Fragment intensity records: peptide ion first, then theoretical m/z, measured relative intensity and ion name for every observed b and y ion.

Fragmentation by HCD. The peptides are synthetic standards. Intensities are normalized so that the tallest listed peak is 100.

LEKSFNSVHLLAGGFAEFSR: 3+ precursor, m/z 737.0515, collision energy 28
175.1190: 22 = y1+
243.1339: 53 = b2+
409.2194: 5 = y3+
521.7695: 67 = b9++
538.2620: 6 = y4+
578.3115: 54 = b10++
584.3115: 5 = y11++
609.2991: 17 = y5+
634.8535: 36 = b11++
652.8409: 15 = y12++
670.3721: 30 = b12++
813.3890: 25 = y7+
870.4105: 100 = y8+
876.4468: 14 = y16++
905.4727: 15 = b8+
919.9628: 43 = y17++
941.4476: 100 = y9+
984.0103: 40 = y18++
1042.5316: 8 = b9+
1054.5316: 72 = y10+
1167.6157: 29 = y11+

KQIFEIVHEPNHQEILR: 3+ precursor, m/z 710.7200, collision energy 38
175.1190: 19 = y1+
257.1608: 7 = b2+
288.2030: 4 = y2+
370.2449: 6 = b3+
398.2272: 7 = y6++
401.2871: 8 = y3+
455.2487: 1 = y7++
503.7751: 5 = y8++
530.3297: 7 = y4+
636.8258: 9 = y10++
646.3559: 5 = b5+
658.3882: 17 = y5+
686.3600: 3 = y11++
742.9020: 1 = y12++
759.4399: 6 = b6+
795.4471: 11 = y6+
858.5084: 8 = b7+
880.9576: 2 = y14++
909.4901: 6 = y7+
937.4996: 1 = y15++
1006.5428: 100 = y8+
1135.5854: 22 = y9+
1272.6444: 22 = y10+
1371.7128: 8 = y11+

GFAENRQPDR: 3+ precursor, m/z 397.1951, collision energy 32
175.1190: 35 = y1+
205.0972: 10 = b2+
290.1459: 1 = y2+
387.1987: 12 = y3+
393.2043: 23 = y6++
457.7256: 20 = y7++
493.2441: 100 = y8++
515.2573: 5 = y4+

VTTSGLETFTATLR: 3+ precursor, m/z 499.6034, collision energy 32
175.1190: 13 = y1+
201.1234: 4 = b2+
230.6475: 1 = y4++
281.1714: 4 = y5++
288.2030: 6 = y2+
354.7056: 3 = y6++
389.2507: 31 = y3+
446.2245: 1 = b5+
460.2878: 60 = y4+
526.2928: 1 = y9++
559.3086: 1 = b6+
561.3355: 100 = y5+
708.4039: 21 = y6+
789.3989: 1 = b8+
809.4516: 9 = y7+
938.4942: 2 = y8+
1108.5997: 1 = y10+

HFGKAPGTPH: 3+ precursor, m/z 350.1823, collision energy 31
156.0768: 47 = y1+
206.1030: 1 = y4++
235.6292: 6 = b4++
253.1295: 100 = y2+
254.6293: 94 = y5++
271.1477: 30 = b5++
285.1346: 57 = b2+
290.1479: 1 = y6++
319.6741: 2 = b6++
342.1561: 10 = b3+
348.1848: 1 = b7++
354.1772: 5 = y3+
382.7061: 1 = y8++
398.7086: 2 = b8++
411.1987: 22 = y4+
447.2350: 1 = b9++
456.2403: 2 = y9++
470.2510: 11 = b4+
508.2514: 23 = y5+
541.2881: 3 = b5+
579.2885: 3 = y6+
638.3409: 1 = b6+
695.3624: 1 = b7+
764.4050: 1 = y8+
796.4100: 1 = b8+

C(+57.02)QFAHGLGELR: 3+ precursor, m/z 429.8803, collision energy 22
175.1190: 3 = y1+
237.6372: 2 = y4++
288.2030: 25 = y2+
289.0965: 17 = b2+
294.1792: 1 = y5++
322.6341: 25 = b5++
322.6899: 1 = y6++
351.1448: 18 = b6++
391.2194: 31 = y7++
407.6869: 6 = b7++
417.2456: 4 = y3+
426.7379: 32 = y8++
436.1649: 5 = b3+
474.2671: 45 = y4+
500.2722: 100 = y9++
507.2020: 7 = b4+
564.3015: 17 = y10++
587.3511: 10 = y5+
644.3726: 44 = y6+
701.2824: 2 = b6+
781.4315: 2 = y7+

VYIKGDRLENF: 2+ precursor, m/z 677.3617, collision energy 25
166.0863: 10 = y1+
263.1390: 84 = b2+
280.1292: 8 = y2+
376.2231: 16 = b3+
489.7538: 37 = y8++
504.3181: 4 = b4+
537.8007: 16 = b9++
546.2958: 77 = y9++
594.8222: 26 = b10++
627.8275: 44 = y10++
676.3665: 5 = b6+
678.3569: 12 = y5+
793.3839: 7 = y6+
850.4053: 100 = y7+
945.5516: 3 = b8+
978.5003: 75 = y8+
1074.5942: 13 = b9+
1091.5844: 43 = y9+

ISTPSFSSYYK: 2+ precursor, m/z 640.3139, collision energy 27
147.1128: 5 = y1+
201.1234: 13 = b2+
302.1711: 1 = b3+
310.1761: 5 = y2+
397.6896: 1 = y6++
399.2238: 1 = b4+
441.2056: 1 = y7++
473.2395: 2 = y3+
489.7320: 68 = y8++
540.2559: 43 = y9++
560.2715: 5 = y4+
647.3035: 12 = y5+
794.3719: 12 = y6+
881.4039: 19 = y7+
978.4567: 100 = y8+
1079.5044: 21 = y9+
1166.5364: 24 = y10+

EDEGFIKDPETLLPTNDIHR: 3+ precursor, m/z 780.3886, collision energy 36
175.1190: 12 = y1+
245.0768: 4 = b2+
312.1779: 5 = y2+
327.6695: 1 = y5++
374.1194: 2 = b3+
378.1934: 1 = y6++
425.2619: 15 = y3+
426.7198: 15 = y7++
431.1409: 1 = b4+
483.2618: 1 = y8++
540.2889: 4 = y4+
578.2093: 5 = b5+
580.7590: 1 = b10++
631.2828: 1 = b11++
654.3318: 9 = y5+
691.2933: 2 = b6+
755.3795: 15 = y6+
819.3883: 1 = b7+
852.4323: 100 = y7+
934.4153: 9 = b8+
965.5163: 9 = y8+
1031.4680: 1 = b9+
1078.6003: 2 = y9+
1160.5106: 3 = b10+
1179.6481: 1 = y10+
1261.5583: 4 = b11+
1374.6423: 2 = b12+
1405.7434: 1 = y12+

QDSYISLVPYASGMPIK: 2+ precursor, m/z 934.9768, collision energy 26
244.0928: 5 = b2+
331.1248: 3 = b3+
357.2496: 4 = y3+
494.1881: 11 = b4+
607.2722: 5 = b5+
807.3883: 4 = b7+
906.4567: 12 = b8+
963.4968: 100 = y9+
1062.5652: 28 = y10+
1175.6493: 5 = y11+
1237.6100: 5 = b11+
1262.6813: 40 = y12+
1375.7654: 10 = y13+

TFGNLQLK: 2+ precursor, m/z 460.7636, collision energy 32
147.1128: 6 = y1+
249.1234: 12 = b2+
260.1969: 10 = y2+
306.1448: 2 = b3+
388.2554: 8 = y3+
410.2398: 3 = y7++
420.1878: 1 = b4+
501.3395: 8 = y4+
533.2719: 1 = b5+
615.3824: 9 = y5+
672.4039: 100 = y6+
819.4723: 12 = y7+